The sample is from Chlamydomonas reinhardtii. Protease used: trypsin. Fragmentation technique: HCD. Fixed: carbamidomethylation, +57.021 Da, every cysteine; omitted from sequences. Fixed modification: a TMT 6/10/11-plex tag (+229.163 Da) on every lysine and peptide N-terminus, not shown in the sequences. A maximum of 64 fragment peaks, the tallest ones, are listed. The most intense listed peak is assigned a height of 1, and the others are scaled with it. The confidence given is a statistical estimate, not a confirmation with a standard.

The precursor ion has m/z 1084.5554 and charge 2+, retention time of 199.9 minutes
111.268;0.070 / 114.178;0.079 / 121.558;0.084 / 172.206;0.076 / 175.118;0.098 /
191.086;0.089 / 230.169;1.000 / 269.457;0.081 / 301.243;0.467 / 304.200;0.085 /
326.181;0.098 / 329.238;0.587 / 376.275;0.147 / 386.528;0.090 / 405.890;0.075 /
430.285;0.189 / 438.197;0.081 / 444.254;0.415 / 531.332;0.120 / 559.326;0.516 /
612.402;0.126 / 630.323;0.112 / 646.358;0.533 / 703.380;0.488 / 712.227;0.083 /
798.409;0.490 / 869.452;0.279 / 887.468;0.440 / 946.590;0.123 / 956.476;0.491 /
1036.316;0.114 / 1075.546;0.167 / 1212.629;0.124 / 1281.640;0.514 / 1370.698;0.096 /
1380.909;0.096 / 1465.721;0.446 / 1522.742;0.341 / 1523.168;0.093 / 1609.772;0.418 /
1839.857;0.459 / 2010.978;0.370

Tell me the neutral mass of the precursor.
The expression (m/z − 1.00728) × 2 evaluates to 2167.096 Da.

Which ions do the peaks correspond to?
230.169 is whole tag | 329.238 is b1 | 646.358 is b4 | 559.326 is b3 | 1281.640 is y13 | 956.476 is y10 | 798.409 is y8 | 703.380 is b5 | 301.243 is a1 | 1839.857 is y19 | 1465.721 is y15 | 887.468 is b7 | 1609.772 is y17 | 444.254 is y4 | 1522.742 is y16 | 869.452 is y9 | 430.285 is b2 | 1075.546 is parent-H2O(2+) | 1212.629 is b10 | 531.332 is a3 | 630.323 is y6 | 175.118 is y1 | 326.181 is y3-NH3 | 1370.698 is b12

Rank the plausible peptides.
VTESGPSPVESAPAGETPAR (confidence 0.99)

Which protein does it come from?
Uncharacterized protein (CHLRE_12g486208v5, A0A2K3D2E8), residues 115 to 134.

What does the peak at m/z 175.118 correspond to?
m/z 175.118: y1, the last residue (R), charge 1+.